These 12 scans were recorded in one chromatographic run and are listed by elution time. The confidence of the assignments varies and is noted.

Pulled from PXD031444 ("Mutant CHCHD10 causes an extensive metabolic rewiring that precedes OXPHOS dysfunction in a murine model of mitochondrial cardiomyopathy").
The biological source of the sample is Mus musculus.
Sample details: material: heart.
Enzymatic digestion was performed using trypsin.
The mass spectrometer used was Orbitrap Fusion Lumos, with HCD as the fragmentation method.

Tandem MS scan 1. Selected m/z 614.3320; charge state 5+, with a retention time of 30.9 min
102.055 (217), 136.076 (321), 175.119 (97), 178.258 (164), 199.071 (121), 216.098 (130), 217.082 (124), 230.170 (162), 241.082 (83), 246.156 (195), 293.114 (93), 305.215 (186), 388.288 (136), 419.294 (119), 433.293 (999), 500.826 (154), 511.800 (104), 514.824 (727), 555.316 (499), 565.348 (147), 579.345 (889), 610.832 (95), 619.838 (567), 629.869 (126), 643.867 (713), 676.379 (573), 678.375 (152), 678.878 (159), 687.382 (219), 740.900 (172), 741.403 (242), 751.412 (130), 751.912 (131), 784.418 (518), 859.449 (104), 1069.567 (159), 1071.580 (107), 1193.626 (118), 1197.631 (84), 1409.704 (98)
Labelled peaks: 102.055 imm(E), 136.076 imm(Y), 175.119 y1+, 199.071 internal ES-H2O, 216.098 internal SQ, 217.082 internal ES, 293.114 internal YE, 305.215 tag ion, 433.293 b2++, 514.824 b3++, 555.316 y7++, 579.345 b4++, 610.832 y8-H2O++, 619.838 y8++, 643.867 b5++, 676.379 y9++, 740.900 y10++, 741.403 y10++ 13C
Match: (+304.21)-QK(+304.21)YEETQ(+0.98)AELEASQK(+304.21)ESR
Reliability: toss-up
Could also be: (+304.21)-QK(+304.21)YEETQAELEASQK(+304.21)ESR isolated at M+1 - long shot
Either deamidation, or the instrument picked a heavier isotope.
Observed mass: 3066.624 Da

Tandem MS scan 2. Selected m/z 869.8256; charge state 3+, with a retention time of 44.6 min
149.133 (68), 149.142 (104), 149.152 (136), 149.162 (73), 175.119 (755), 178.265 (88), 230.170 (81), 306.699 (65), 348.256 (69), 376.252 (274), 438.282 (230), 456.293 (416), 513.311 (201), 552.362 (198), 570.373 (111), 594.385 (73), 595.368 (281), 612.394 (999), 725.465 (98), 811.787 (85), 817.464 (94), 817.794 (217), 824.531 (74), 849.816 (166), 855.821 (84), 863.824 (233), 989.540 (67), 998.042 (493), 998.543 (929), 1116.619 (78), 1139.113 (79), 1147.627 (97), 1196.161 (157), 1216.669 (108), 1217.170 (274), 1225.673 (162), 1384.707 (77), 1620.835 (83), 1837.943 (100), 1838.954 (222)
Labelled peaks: 175.119 y1+, 306.699 y5++, 348.256 a1+, 376.252 b1+, 438.282 internal PALR, 513.311 b2+, 595.368 y5-NH3+, 612.394 y5+, 725.465 b4+, 824.531 b5+, 863.824 precursor-NH3+++, 998.042 b16++, 998.543 b16++ 13C, 1216.669 b20++, 1217.170 b20++ 13C
Match: (+304.21)-AHVIVMAATNRPNSIDPALRR isolated at M+1
Reliability: long shot
Could also be: (+304.21)-AHVIVMAATN(+0.98)RPNSIDPALRR - long shot; (+304.21)-AHVIVMAATNRPN(+0.98)SIDPALRR - long shot
Observed mass: 2606.455 Da (M+1 peak)

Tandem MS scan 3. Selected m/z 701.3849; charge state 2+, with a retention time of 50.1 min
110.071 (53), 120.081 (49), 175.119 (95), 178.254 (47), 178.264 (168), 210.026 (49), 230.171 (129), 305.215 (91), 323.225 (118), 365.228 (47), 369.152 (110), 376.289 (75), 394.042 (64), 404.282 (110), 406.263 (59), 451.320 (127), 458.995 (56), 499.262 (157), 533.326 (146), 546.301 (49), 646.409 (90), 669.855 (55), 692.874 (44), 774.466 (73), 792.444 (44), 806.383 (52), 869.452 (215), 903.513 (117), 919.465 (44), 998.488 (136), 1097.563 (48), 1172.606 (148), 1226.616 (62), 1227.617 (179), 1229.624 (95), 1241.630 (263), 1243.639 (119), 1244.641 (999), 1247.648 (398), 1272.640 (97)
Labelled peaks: 175.119 y1+, 305.215 tag ion, 369.152 y3-NH3+, 376.289 a1+, 404.282 b1+, 499.262 y4+, 533.326 b2+, 646.409 b3+, 692.874 precursor-NH3++, 774.466 b4+, 869.452 y7+, 903.513 b5+, 998.488 y8+
Match: (+304.21)-VELQELND(-18.01)R
Reliability: very likely
Could also be: none in contention
Cleavages seen: 6 of 8; Observed mass: 1400.755 Da; Order taken from the database: L6-D8

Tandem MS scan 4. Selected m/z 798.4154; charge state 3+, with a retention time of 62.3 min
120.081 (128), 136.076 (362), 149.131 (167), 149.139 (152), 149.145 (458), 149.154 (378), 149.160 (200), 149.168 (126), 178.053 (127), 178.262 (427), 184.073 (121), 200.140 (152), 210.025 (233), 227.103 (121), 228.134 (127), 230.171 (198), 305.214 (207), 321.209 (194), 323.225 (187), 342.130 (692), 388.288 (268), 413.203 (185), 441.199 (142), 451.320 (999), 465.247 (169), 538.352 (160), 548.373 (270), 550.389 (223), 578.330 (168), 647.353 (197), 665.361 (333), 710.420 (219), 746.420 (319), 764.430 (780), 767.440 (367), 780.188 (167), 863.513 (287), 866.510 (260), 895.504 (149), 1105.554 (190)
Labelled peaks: 136.076 imm(Y), 227.103 internal PE, 305.214 tag ion, 342.130 internal PED, 413.203 internal SVPE, 441.199 internal VPED, 451.320 y1+, 465.247 b1+, 550.389 y2+, 578.330 b2+, 647.353 b3-H2O+, 665.361 b3+, 710.420 y3+, 746.420 b4-H2O+, 764.430 b4+, 767.440 y4+, 895.504 y5+, 1105.554 b7+
Match: (+304.21)-C(+57.02)ISVPEDVYEQGC(+57.02)VK(+304.21) isolated at M+2
Reliability: near certain
Could also be: none in contention
Cleavages seen: 10 of 14; Observed mass: 2392.224 Da (M+2 peak); Order taken from the database: P5-D7, V8-E10

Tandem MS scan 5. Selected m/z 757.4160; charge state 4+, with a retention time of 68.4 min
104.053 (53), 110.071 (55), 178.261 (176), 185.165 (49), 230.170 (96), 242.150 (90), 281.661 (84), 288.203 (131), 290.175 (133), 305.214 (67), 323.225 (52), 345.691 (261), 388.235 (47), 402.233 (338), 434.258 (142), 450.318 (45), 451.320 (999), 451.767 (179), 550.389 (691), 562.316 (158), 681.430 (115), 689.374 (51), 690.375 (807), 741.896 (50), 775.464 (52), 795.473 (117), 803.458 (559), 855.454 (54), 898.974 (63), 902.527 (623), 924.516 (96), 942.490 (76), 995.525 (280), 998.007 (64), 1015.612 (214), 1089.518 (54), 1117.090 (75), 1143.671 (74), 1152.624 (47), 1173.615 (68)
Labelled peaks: 104.053 imm(M), 305.214 tag ion, 451.320 y1+, 550.389 y2+, 681.430 y3+, 795.473 y4+, 924.516 y5+, 995.525 b16++, 1152.624 y7+, 1173.615 b19++
Match: EQQIVIQSSGGLSK(+304.21)DDIENMVK(+304.21)
Reliability: very likely
Could also be: none in contention
Cleavages seen: 7 of 21; Observed mass: 3025.635 Da; Order taken from the database: E1-D15

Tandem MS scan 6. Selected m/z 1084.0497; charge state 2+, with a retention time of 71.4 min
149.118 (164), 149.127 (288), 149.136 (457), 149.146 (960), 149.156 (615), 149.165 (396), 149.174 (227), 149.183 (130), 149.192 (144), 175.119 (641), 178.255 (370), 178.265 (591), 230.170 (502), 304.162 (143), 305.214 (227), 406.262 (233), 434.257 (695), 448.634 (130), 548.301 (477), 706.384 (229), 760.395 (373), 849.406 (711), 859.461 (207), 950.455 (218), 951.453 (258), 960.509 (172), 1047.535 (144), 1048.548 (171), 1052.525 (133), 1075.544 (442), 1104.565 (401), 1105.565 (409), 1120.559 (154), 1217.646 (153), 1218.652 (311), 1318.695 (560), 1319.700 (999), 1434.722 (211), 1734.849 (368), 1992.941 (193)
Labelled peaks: 175.119 y1+, 304.162 y2+, 305.214 tag ion, 406.262 a1+, 434.257 b1+, 548.301 b2+, 706.384 a3+, 760.395 y6+, 849.406 b4+, 859.461 y7+, 950.455 b5+, 951.453 b5+ 13C, 960.509 y8+, 1047.535 y9+, 1075.544 precursor-NH3++, 1104.565 y10+, 1105.565 y10+ 13C, 1120.559 b7+, 1217.646 y11+, 1318.695 y12+
Match: (+304.21)-ENWDTLGSTVSQLQER
Reliability: near certain
Could also be: none in contention
Cleavages seen: 11 of 15; Observed mass: 2166.085 Da; Termini: one end was not made by the enzyme; Order taken from the database: W3-D4, S11-Q14

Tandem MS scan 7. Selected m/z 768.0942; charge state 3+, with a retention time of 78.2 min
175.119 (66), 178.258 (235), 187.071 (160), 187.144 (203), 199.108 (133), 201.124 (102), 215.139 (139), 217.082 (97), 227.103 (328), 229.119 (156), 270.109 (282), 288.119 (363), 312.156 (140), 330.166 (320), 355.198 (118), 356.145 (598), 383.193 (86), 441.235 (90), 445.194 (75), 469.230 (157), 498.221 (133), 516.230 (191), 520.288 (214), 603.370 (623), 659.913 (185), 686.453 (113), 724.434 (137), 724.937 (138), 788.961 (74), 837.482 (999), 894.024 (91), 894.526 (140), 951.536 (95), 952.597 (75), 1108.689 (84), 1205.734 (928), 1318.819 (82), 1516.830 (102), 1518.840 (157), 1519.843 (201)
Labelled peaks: 175.119 y1+, 187.071 b2+, 187.144 internal TL-CO, 199.108 internal PE-CO, 201.124 internal LD-CO, 215.139 internal TL, 217.082 internal DT, 227.103 internal PE, 229.119 internal LD, 270.109 b3-H2O+, 288.119 b3+, 312.156 internal DTL-H2O, 330.166 internal DTL, 356.145 internal PEE, 383.193 b4-H2O+, 445.194 internal DTLD, 469.230 internal LPEE, 498.221 b5-H2O+, 516.230 b5+, 520.288 y4+, 603.370 y8++, 659.913 y9++, 686.453 internal PGVK(+304.21), 724.434 y10++, 724.937 y10++ 13C, 788.961 y11++, 837.482 y12++, 894.024 y13++, 894.526 y13++ 13C, 951.536 y14++, 952.597 y5+, 1108.689 y7+, 1205.734 y8+, 1318.819 y9+
Match: ADTLDLPEELPGVK(+304.21)PFTR
Reliability: near certain
Could also be: none in contention
Cleavages seen: 13 of 17; Observed mass: 2301.261 Da; Order taken from the database: A1-D2, G12-V13, P15-T17

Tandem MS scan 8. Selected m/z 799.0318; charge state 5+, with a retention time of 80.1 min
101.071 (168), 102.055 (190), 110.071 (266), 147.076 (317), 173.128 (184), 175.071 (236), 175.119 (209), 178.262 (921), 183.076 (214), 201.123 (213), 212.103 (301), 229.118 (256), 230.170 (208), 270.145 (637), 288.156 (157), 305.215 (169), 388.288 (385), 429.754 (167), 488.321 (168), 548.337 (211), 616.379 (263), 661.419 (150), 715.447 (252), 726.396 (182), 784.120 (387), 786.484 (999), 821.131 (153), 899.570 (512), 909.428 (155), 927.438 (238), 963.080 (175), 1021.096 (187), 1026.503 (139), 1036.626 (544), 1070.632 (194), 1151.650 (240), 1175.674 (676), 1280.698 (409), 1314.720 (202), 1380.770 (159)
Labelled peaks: 101.071 imm(Q), 102.055 imm(E), 110.071 imm(H), 147.076 a2+, 173.128 internal SL-CO, 175.071 b2+, 175.119 y1+, 201.123 internal SL, 212.103 internal PN, 229.118 internal VE, 270.145 b3-H2O+, 288.156 b3+, 305.215 tag ion, 488.321 y4+, 548.337 internal DK(+304.21), 616.379 y5+, 661.419 internal DK(+304.21)L, 715.447 y6+, 784.120 y18+++, 786.484 y7+, 899.570 y8+, 963.080 y14++, 1036.626 y9+, 1151.650 y10+, 1175.674 y18++, 1280.698 y11+, 1380.770 y22-NH3++
Match: SSLATM(+15.99)AHAQSLVEAQPNVDK(+304.21)LVEDHLAVQSLIR
Reliability: likely
Could also be: SSLATMAH(+15.99)AQSLVEAQPNVDK(+304.21)LVEDHLAVQSLIR - long shot
The peaks do not settle the modification site.
Observed mass: 3990.123 Da

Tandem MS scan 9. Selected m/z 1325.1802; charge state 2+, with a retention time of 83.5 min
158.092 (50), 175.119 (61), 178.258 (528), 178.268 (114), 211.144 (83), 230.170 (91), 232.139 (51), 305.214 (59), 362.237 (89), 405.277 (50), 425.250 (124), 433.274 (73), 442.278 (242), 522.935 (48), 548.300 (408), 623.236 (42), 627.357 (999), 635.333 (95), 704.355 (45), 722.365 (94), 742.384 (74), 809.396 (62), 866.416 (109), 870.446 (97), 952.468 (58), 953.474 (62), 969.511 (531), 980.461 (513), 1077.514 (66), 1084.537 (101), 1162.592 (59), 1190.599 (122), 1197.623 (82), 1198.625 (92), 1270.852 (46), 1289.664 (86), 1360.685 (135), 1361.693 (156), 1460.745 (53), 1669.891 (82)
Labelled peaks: 158.092 y1-NH3+, 175.119 y1+, 211.144 internal PL, 232.139 y2+, 305.214 tag ion, 362.237 b1+, 405.277 a2+, 425.250 y4-NH3+, 433.274 b2+, 442.278 y4+, 548.300 b3+, 627.357 y6+, 635.333 b4+, 704.355 b5-H2O+, 722.365 b5+, 742.384 y7+, 809.396 b6+, 866.416 b7+, 870.446 y9+, 952.468 a8+, 953.474 a8+ 13C, 969.511 y10+, 980.461 b8+, 1077.514 b9+, 1084.537 y11+, 1190.599 b10+, 1197.623 y12+, 1198.625 y12+ 13C, 1289.664 b11+, 1360.685 y13+, 1361.693 y13+ 13C, 1669.891 y16+
Match: (+304.21)-GAN(+0.98)SSSGNPLVYLDVGADGQPLGR
Reliability: near certain
Could also be: none in contention
Cleavages seen: 20 of 23; Observed mass: 2648.346 Da; Order taken from the database: G16-A17, G19-Q20, P21-L22

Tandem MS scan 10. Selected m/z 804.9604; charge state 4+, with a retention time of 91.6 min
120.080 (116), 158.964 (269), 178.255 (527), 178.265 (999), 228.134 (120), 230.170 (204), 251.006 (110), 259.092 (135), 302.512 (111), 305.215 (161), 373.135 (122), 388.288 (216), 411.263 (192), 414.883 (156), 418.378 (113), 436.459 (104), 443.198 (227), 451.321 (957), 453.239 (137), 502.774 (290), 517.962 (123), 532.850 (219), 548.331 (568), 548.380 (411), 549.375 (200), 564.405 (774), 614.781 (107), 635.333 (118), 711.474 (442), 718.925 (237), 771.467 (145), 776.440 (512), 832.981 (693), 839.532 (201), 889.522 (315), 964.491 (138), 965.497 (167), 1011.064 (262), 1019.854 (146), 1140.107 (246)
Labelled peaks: 120.080 imm(F), 228.134 internal IN, 259.092 internal EE, 305.215 tag ion, 373.135 internal NEE, 451.321 y1+, 453.239 b5++, 502.774 b6++, 517.962 b8+++, 548.331 b2+, 564.405 y2+, 711.474 y3+, 718.925 b7++, 776.440 b8++, 832.981 b9++, 839.532 y4+, 889.522 b10++, 1011.064 b12++, 1140.107 b14++
Match: K(+304.21)DPEMVK(+304.21)DIINEEEVQFLK(+304.21)
Reliability: toss-up
Could also be: (+304.21)-KDPEMVK(+304.21)DIINEEEVQFLK(+304.21) - toss-up
The peaks do not settle the modification site.
Observed mass: 3215.812 Da

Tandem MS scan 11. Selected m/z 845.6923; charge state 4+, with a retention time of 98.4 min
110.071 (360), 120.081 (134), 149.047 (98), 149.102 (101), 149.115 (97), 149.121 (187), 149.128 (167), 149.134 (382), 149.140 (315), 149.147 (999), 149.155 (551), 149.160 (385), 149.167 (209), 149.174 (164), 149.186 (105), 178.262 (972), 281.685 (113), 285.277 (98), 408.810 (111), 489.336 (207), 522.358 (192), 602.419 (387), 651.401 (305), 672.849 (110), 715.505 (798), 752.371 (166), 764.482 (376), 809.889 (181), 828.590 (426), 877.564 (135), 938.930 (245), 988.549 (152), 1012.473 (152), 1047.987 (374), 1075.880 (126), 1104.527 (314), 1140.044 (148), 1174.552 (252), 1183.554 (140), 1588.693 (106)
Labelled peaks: 110.071 imm(H), 120.081 imm(F), 522.358 y2+, 651.401 y3+, 752.371 b11++, 764.482 y4+, 809.889 b12++, 877.564 y5+, 938.930 b14++, 1012.473 b15++, 1047.987 b16++, 1104.527 b17++, 1140.044 b18++, 1174.552 b19-H2O++, 1183.554 b19++
Match: (+304.21)-LSD(-18.01)VDRDGMLDDEEFALASHLIEAK(+304.21)
Reliability: long shot
Could also be: (+304.21)-LSDVD(-18.01)RDGMLDDEEFALASHLIEAK(+304.21) - long shot; (+304.21)-LSDVDRD(-18.01)GMLDDEEFALASHLIEAK(+304.21) - long shot; (+304.21)-LSDVDRDGMLD(-18.01)DEEFALASHLIEAK(+304.21) - long shot
The peaks do not settle the modification site.
Observed mass: 3378.740 Da

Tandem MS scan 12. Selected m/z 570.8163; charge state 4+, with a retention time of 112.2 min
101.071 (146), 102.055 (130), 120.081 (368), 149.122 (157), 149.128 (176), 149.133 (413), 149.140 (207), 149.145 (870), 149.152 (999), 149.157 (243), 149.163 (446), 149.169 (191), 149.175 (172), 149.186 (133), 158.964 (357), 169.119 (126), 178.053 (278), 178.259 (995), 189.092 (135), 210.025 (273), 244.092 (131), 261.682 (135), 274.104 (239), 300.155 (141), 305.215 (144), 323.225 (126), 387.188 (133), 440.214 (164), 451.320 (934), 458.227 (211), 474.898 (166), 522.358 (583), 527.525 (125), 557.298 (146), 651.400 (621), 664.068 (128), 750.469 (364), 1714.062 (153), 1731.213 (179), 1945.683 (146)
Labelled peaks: 101.071 imm(Q), 102.055 imm(E), 120.081 imm(F), 261.682 y2++, 274.104 b3+, 300.155 internal GEL, 305.215 tag ion, 387.188 b4+, 440.214 b5-H2O+, 451.320 y1+, 458.227 b5+, 522.358 y2+, 557.298 b6+, 651.400 y3+, 750.469 y4+
Match: SGELAVQALDQFATVVEAK(+304.21)
Reliability: very likely
Could also be: none in contention
Cleavages seen: 8 of 18; Observed mass: 2279.236 Da; Order taken from the database: S1-E3, Q7-V15